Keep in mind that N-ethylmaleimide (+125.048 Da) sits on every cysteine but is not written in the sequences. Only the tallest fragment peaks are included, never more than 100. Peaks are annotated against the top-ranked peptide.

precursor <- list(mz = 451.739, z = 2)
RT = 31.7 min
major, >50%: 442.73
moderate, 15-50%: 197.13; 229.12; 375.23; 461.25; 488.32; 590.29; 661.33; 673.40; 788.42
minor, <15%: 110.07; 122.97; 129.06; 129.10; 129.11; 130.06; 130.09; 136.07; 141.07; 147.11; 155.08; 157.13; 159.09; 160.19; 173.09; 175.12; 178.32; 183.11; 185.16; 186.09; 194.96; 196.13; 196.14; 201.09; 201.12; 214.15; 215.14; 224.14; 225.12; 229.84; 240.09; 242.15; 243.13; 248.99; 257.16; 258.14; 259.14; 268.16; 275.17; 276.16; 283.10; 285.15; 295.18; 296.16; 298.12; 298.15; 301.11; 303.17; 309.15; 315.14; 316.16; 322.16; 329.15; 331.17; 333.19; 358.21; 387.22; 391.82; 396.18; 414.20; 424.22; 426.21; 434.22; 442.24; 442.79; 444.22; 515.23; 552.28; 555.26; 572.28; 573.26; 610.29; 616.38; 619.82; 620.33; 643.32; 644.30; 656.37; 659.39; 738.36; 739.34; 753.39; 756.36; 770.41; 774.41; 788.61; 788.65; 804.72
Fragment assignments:
129.10 y1-H2O
130.09 y1-NH3
147.11 y1
159.09 immonium W
173.09 internal-AE-CO
201.09 internal-AE
214.15 a2
224.14 b2-H2O
225.12 b2-NH3
242.15 b2
295.18 b3-H2O
296.16 b3-NH3
315.14 internal-QW
316.16 y2-NH3
322.16 y5-H2O^2+
329.15 internal-AEQ
331.17 y5^2+
333.19 y2
424.22 b4-H2O
442.73 prec-H2O^2+
444.22 y3-NH3
461.25 y3
515.23 internal-AEQW
552.28 b5-H2O
572.28 y4-H2O
573.26 y4-NH3
590.29 y4
643.32 y5-H2O
644.30 y5-NH3
661.33 y5
738.36 b6-H2O
739.34 b6-NH3
756.36 b6
774.41 y6
Proposed sequence: QLAEQWK - 60% / QLAEWQK - 25%
More than one peptide fits the precursor and some of the fragments.
Precursor neutral mass: 901.463 Da

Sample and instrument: Species in the dataset: Yarrowia lipolytica and Rhodotorula toruloides. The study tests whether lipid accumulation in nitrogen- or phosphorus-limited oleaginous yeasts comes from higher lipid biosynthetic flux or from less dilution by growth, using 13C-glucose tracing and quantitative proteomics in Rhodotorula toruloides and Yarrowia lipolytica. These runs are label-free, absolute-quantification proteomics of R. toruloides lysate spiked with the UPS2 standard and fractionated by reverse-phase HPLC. Sample details: strain: IFO0880; material: cells; method: label-free data-dependent acquisition, Orbitrap Fusion Lumos. Digestion: trypsin. Fragmentation mode: HCD.